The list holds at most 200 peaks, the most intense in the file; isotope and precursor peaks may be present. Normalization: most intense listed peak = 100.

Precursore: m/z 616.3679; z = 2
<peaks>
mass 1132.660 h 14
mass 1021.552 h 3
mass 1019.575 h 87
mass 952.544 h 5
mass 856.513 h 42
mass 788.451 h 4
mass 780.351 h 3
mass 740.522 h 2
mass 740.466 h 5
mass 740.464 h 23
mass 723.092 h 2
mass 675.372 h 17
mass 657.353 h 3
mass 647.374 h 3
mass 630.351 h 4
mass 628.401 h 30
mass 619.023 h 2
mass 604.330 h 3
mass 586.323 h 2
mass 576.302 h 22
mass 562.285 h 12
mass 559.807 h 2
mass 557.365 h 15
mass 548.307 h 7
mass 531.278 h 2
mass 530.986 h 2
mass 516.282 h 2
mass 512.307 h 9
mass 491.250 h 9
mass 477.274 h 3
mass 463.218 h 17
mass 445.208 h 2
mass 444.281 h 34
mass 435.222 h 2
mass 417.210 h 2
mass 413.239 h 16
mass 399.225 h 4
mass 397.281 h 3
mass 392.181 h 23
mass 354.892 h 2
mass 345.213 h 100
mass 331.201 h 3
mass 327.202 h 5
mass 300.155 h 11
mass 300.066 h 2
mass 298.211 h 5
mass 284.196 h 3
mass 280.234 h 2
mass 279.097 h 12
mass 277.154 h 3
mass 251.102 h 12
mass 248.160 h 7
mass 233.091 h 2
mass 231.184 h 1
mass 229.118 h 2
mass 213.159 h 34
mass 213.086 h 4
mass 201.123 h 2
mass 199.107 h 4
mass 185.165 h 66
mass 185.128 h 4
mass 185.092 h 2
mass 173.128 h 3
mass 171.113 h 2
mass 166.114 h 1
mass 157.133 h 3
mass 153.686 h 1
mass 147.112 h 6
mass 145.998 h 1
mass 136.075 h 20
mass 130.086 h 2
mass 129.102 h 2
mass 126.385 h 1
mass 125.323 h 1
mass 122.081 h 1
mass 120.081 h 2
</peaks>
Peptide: VLYDLAIVPTK, probability 99%
Elemental formula: C59H98N12O16
Calculated monoisotopic mass: 1230.7224 Da
Precursor error: -0.9 ppm
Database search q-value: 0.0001
Organism: Staphylococcus aureus
Measured neutral mass: 1230.721 Da
Residues the ladder does not order: none
Fragment matches: y1 at 147.112, y2 at 248.160, y3 at 345.213, y4 at 444.281, y5 at 557.365, y6 at 628.401, y8 at 856.513, y9 at 1019.575, y10 at 1132.660, b2 at 213.159, b4 at 491.250, b5 at 604.330, b6 at 675.372, b7 at 788.451, y1-18 at 129.102, y1-17 at 130.086, y3-18 at 327.202, b5-18 at 586.323, b6-18 at 657.353, a2 at 185.165, a6 at 647.374, internal LA-28 at 157.133, internal PT-28 at 171.113, internal LA at 185.128, internal PT at 199.107, internal DL-28 at 201.123, internal DL at 229.118, internal YD-28 at 251.102, internal LY at 277.154, internal YD at 279.097, internal AIV at 284.196, internal LAI at 298.211, internal DLA at 300.155, internal LYD at 392.181, internal LAIV at 397.281, internal DLAI at 413.239, internal YDLA at 463.218, imm(Y) at 136.075

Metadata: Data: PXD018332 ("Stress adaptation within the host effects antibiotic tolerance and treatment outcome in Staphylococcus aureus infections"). Source species: Staphylococcus aureus. The sample: extract: insoluble protein fraction, trypsin digest. Proteolysis was carried out with trypsin. The instrument was Q Exactive.